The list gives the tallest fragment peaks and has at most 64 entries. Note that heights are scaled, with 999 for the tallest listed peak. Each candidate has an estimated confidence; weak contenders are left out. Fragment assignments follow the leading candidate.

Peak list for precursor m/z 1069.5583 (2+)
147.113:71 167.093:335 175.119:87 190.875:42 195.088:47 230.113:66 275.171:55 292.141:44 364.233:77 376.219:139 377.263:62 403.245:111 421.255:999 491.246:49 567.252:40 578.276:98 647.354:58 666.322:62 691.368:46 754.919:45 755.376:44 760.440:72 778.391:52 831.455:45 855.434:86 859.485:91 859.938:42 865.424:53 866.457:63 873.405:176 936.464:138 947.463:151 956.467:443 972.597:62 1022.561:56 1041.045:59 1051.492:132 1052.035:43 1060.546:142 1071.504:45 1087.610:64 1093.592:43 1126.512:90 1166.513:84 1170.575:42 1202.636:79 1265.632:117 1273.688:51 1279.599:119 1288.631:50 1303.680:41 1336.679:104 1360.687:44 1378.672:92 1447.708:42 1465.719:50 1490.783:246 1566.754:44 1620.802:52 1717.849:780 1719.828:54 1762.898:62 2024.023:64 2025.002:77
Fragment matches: [(147.113, "y1 +K"), (275.171, "y2 +Q"), (376.219, "y3 +T"), (491.246, "y4 +D"), (578.276, "y5 +S"), (691.368, "y6 +L"), (778.391, "y7 +S"), (865.424, "y8 +S"), (936.464, "y9 +A"), (1051.492, "y10 +D"), (1166.513, "y11 +D"), (1279.599, "y12 +I"), (1378.672, "y13 +V"), (1620.802, "y15 +EL"), (1717.849, "y16 +P"), (956.467, "y17 2+ +H[Carbamidomethyl]"), (2025.002, "y18 +L"), (421.255, "b3 +LLH[Carbamidomethyl]"), (647.354, "b5 +PE"), (760.440, "b6 +L"), (972.597, "b8 +VI"), (1087.610, "b9 +D"), (1202.636, "b10 +D"), (1273.688, "b11 +A"), (1360.687, "b12 +S"), (1762.898, "b16"), (947.463, "y17-H2O 2+"), (403.245, "b3-H2O"), (1060.546, "precursor-H2O 2+"), (230.113, "int. TQ"), (292.141, "int. H[Carbamidomethyl]P")]
Top hit: LLH[Carbamidomethyl]PELVIDDASSLSDTQK
Assignment confidence: 0.85
Modified residues: carbamidomethylation on H3 | Calculated mass: 2137.0903 Da | Mass error: +5.5 ppm | Neutral mass: 2137.102 Da

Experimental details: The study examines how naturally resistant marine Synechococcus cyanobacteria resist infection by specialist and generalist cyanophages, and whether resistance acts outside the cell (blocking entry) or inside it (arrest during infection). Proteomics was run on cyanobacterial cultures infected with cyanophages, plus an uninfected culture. Digestion: trypsin. Run on Q Exactive, fragmented with HCD.